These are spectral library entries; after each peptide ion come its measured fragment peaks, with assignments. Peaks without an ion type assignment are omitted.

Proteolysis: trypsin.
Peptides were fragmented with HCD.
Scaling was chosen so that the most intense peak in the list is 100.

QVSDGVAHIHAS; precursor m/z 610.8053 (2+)
-----
> 101.071: 11 a1
> 110.071: 73 H immonium
> 177.087: 7 y2
> 181.109: 6 internal-AH-28
> 200.140: 100 a2
> 203.066: 6 internal-SD
> 209.104: 23 internal-AH
> 210.124: 16 b2-18
> 211.108: 12 b2-17
> 228.135: 20 b2
> 251.150: 14 internal-HI
> 260.088: 21 internal-SDG
> 296.136: 7 y3-18
> 297.156: 7 b3-18
> 298.139: 10 b3-17
> 314.146: 49 y3
> 322.188: 14 internal-AHI
> 388.688: 13 b8-18^2
> 412.183: 8 b4-18
> 413.168: 7 b4-17
> 427.230: 12 y4
> 459.245: 7 internal-AHIH
> 470.189: 13 b5-17
> 497.241: 9 y10^2
> 513.760: 14 b10-18^2
> 514.252: 13 b10-17^2
> 549.285: 7 b11-18^2
> 564.290: 21 y5
> 601.801: 20 precursor-18^2
> 602.292: 9 precursor-17^2
> 635.327: 28 y6
> 639.307: 12 b7-18
> 776.369: 21 b8-18
> 777.349: 11 b8-17
> 791.417: 20 y8
> 888.435: 11 y9-18
> 889.454: 15 b9-18
> 890.437: 12 b9-17
> 906.447: 14 y9
> 975.466: 7 y10-18
> 993.475: 56 y10
-----
Est. probability: 99%

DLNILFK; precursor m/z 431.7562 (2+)
-----
> 120.081: 8 F immonium
> 129.102: 12 y1-18
> 130.086: 9 y1-17
> 147.113: 19 y1
> 199.181: 1 internal-IL-28
> 200.139: 15 internal-LN-28
> 201.123: 100 a2
> 211.108: 2 b2-18
> 227.175: 2 internal-IL
> 228.134: 19 internal-LN
> 229.118: 9 b2
> 233.165: 4 internal-LF-28
> 261.159: 2 internal-LF
> 276.171: 3 y2-18
> 294.181: 27 y2
> 325.151: 1 b3-18
> 341.218: 13 internal-LNI
> 343.161: 6 b3
> 407.265: 16 y3
> 456.246: 1 b4
> 520.349: 7 y4
> 617.366: 6 y5-17
> 634.393: 20 y5
-----
Est. probability: 99%

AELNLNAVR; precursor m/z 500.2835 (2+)
-----
> 102.055: 39 E immonium
> 158.093: 12 y1-17
> 173.092: 76 a2
> 175.119: 54 y1
> 201.087: 74 b2
> 274.188: 9 y2
> 345.225: 15 y3
> 442.241: 7 y4-17
> 459.268: 51 y4
> 572.352: 55 y5
> 669.369: 13 y6-17
> 686.395: 100 y6
> 782.455: 9 y7-17
> 799.480: 97 y7
-----
Est. probability: 99%